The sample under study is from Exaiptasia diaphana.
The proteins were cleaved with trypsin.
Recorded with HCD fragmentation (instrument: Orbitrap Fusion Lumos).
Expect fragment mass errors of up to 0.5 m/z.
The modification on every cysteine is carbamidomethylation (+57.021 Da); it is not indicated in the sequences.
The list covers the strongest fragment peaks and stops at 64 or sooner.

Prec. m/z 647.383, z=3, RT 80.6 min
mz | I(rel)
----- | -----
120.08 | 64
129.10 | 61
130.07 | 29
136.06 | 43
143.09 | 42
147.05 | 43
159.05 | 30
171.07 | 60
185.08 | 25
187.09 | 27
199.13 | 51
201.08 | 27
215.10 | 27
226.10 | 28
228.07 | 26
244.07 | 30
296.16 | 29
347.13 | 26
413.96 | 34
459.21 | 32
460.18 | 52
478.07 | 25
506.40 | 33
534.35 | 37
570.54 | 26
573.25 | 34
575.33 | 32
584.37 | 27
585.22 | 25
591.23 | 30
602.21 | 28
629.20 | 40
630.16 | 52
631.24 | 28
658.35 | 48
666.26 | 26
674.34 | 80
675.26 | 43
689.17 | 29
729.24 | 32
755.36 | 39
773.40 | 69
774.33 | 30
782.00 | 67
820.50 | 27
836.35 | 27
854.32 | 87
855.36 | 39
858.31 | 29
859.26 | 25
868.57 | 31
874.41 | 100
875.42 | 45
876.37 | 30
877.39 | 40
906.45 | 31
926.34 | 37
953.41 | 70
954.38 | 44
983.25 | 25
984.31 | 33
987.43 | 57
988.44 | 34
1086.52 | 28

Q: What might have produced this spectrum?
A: VVDTKDPVVLTVTILAEK (confidence 99%)

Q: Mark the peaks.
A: 147.05 (y1), 347.13 (y3), 460.18 (y4), 573.25 (y5), 674.34 (y6), 773.40 (y7), 874.41 (y8), 987.43 (y9), 1086.52 (y10), 199.13 (b2), 658.35 (b6), 755.36 (b7), 854.32 (b8), 953.41 (b9), 296.16 (b3-H2O), 836.35 (b8-H2O), 171.07 (a2), 584.37 (b11²⁺ or y11-H2O²⁺), 675.26 (y6 13C), 774.33 (y7 13C), 855.36 (b8 13C), 875.42 (y8 13C), 954.38 (b9 13C), 988.44 (y9 13C)

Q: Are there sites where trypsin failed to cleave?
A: The enzyme failed to cut after K5, giving a count of 1.

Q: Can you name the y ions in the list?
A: y1, y3, y4, y5, y6, y7, y8, y9 and y10.

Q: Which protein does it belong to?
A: Heat shock 70 kDa protein 4-like (A0A913XJ67), residues 763 to 780.